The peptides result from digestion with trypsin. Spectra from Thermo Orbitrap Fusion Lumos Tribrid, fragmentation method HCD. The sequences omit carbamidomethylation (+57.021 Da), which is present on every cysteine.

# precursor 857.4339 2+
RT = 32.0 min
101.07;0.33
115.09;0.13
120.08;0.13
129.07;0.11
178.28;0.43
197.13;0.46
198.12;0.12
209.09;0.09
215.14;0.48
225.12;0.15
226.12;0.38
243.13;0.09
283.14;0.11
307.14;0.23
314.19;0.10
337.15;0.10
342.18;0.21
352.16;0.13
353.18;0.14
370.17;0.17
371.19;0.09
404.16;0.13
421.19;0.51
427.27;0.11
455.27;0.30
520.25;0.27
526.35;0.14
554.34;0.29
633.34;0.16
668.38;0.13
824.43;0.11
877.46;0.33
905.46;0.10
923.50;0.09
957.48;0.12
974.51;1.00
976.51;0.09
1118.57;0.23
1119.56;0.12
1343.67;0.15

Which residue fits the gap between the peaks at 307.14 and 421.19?
A residue mass of 114.04, that of asparagine (N), matches the observed gap of 114.05.

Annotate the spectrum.
974.51: y8
421.19: y3
215.14: a2
226.12: int QP
877.46: y7
101.07: immonium Q
455.27: int PPFL
554.34: int PPFLV
520.25: y4
1118.57: y10
307.14: y2
342.18: int PPF
370.17: int PQGS
633.34: y5
225.12: b2-H2O
1343.67: y12
353.18: b3-H2O
120.08: immonium F
404.16: y3-NH3
198.12: int QP-CO
957.48: y8-NH3
283.14: int PQG
243.13: b2

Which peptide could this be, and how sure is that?
EIQPQGSPPFLVNCK - near certain, 99%

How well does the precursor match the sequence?
With a calculated m/z of 857.4351, the error comes to -1.4 ppm.

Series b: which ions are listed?
b2.

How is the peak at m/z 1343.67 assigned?
m/z 1343.67 is due to y12, that is, the last 12 residues (PQGSPPFLVNCK), charge 1+.